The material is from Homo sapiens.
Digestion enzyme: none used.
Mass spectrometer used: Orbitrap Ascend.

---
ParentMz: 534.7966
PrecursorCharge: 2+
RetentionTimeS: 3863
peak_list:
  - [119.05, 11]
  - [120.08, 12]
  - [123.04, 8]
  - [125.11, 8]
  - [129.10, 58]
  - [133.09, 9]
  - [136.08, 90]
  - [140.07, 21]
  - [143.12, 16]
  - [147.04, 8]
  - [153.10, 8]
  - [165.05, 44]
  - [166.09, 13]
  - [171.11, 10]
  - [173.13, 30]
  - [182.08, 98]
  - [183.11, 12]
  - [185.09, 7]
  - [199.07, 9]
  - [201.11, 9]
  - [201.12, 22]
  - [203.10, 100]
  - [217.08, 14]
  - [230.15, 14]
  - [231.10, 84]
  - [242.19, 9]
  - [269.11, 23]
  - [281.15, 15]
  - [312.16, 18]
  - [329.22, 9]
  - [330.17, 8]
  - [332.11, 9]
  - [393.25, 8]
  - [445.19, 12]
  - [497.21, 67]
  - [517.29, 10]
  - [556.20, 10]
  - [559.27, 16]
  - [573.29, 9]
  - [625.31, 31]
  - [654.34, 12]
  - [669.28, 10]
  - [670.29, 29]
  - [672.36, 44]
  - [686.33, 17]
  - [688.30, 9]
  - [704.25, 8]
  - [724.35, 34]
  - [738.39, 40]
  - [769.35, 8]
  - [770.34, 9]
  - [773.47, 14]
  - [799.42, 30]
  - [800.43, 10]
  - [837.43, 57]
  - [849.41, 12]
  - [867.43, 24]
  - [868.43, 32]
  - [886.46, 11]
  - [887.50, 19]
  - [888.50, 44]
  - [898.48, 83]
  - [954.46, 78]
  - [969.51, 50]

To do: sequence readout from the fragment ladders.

For the precursor at m/z 534.7966 in charge state 2+, the neutral mass is 1067.579 Da.

From the C-terminus, the y series, with water plus one proton (19.018) as its origin:
y1 182.08: +163.06 = Y
y 686.33: +504.25 = a stretch that the mass alone does not identify
y 799.42: +113.09 = L/I
y 898.48: +99.06 = V
y 969.51: +71.03 = A
Going from the last y ion to the whole peptide (MH+): 99.08 = V

b ladder, read from the N-terminal end, beginning with a proton (1.007):
b2 171.11: +170.10 = possibly A + V, or G + L/I (order not shown)
b 773.47: +602.36 = a stretch that the mass alone does not identify
b 887.50: +114.03 = N
MH+ - H2O - last b ion: 163.08 = Y

From b 773.47, y 686.33 and the neutral mass: 390.21 = a stretch that the mass alone does not identify

From these steps alone: VAVL[390.21]NY. L stands for leucine or isoleucine, which have the same mass.

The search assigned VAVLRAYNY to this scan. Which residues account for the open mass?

The gap of 390.21 is RAY, calculated 390.202.
Total: 1067.576 Da calculated, 1067.579 Da from the precursor.

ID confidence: 99%
Ions assigned: 136.08: imm Y | 143.12: a_2 | 153.10: b_2-H2O | 171.11: b_2 | 182.08: y_1 | 242.19: a_3 | 686.33: y_5 | 773.47: b_7 | 799.42: y_6 | 887.50: b_8 | 898.48: y_7 | 969.51: y_8
Probably mixed in: LSELKPMSY, 2+, precursor 534.28. Ions: 201.12: b_2 | 269.11: y_2 | 330.17: b_3 | 497.21: y_4 | 625.31: y_5 | 738.39: y_6 | 867.43: y_7 | 954.46: y_8